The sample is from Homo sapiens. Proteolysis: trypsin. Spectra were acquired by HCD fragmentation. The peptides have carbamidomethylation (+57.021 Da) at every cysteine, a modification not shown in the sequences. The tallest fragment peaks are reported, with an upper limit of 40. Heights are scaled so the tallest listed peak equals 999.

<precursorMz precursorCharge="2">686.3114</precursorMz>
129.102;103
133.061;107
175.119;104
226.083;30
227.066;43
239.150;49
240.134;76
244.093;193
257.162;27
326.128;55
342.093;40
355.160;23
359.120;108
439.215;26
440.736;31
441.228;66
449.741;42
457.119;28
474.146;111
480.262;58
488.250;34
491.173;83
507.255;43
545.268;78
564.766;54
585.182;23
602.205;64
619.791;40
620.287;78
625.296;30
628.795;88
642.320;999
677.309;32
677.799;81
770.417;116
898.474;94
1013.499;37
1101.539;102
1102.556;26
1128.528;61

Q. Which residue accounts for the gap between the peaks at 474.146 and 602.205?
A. With a residue mass of 128.059, glutamine (Q) matches the gap of 128.059.

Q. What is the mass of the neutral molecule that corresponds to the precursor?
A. With 1.00728 as the proton mass, (m/z − 1.00728) × 2 = 1370.608 Da.

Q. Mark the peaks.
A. 175.119 y1+; 226.083 b2-H2O+; 227.066 b2-NH3+; 244.093 b2+; 257.162 internal QK; 342.093 b3-NH3+; 359.120 b3+; 440.736 y8-H2O++; 441.228 y8-NH3++; 449.741 y8++; 457.119 b4-NH3+; 474.146 b4+; 488.250 y4+; 507.255 y9++; 545.268 y5+; 564.766 y10++; 585.182 b5-NH3+; 602.205 b5+; 619.791 y11-H2O++; 620.287 y11-NH3++; 625.296 y6-NH3+; 628.795 y11++; 642.320 y6+; 677.309 parent-H2O++; 677.799 parent-NH3++; 770.417 y7+; 898.474 y8+; 1013.499 y9+; 1128.528 y10+

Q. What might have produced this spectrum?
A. DQDDQKPGPSER
P(correct): 99%

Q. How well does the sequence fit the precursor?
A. By calculation the m/z is 686.3104, which means an error of +1.5 ppm.

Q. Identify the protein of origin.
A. Scaffold attachment factor B1 (SAFB, Q15424), residues 538 to 549.

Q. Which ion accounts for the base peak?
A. You are looking at y6+ at m/z 642.320, which corresponds to the last 6 residues (PGPSER), charge 1+.

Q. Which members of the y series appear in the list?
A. y1, y4, y5, y6, y7, y8, y9, y10 and y11.